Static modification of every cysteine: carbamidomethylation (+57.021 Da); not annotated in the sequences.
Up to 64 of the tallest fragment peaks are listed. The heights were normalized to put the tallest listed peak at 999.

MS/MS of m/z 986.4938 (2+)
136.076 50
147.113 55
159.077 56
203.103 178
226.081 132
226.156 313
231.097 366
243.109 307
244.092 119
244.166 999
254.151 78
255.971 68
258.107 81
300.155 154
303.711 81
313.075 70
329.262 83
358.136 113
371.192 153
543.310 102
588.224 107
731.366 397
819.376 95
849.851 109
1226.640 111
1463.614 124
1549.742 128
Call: TENQDAIDAAIVGMLADPK, probability 0.90
PTMs: none
Chemical formula: C83H138N22O31S
Calculated monoisotopic mass: 1970.9619 Da
Share of listed intensity explained: 77%
Cleavages seen: 6 of 18
Fragment annotation: 147.113 is y1, 203.103 is a2, 226.081 is int EN-H2O, 226.156 is y2-H2O, 231.097 is b2, 243.109 is int NQ, 244.092 is int EN, 244.166 is y2, 258.107 is int DAA, 300.155 is int DAI, 358.136 is int NQD, 371.192 is int AIDA, 543.310 is y5, 588.224 is b5, 731.366 is y7

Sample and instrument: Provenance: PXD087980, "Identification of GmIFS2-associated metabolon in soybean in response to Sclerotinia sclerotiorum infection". The sample originates from Glycine max. The study looks for proteins that associate with soybean isoflavone synthase 2 (GmIFS2) in stems infected with Sclerotinia sclerotiorum, to characterise the isoflavonoid metabolon linked to glyceollin biosynthesis. GmIFS2-YFP transgenic plants were pulled down with anti-GFP beads and compared with wild-type extracts spiked with recombinant YFP, with three biological replicates per group. Proteins were digested with trypsin. Measured on Q Exactive.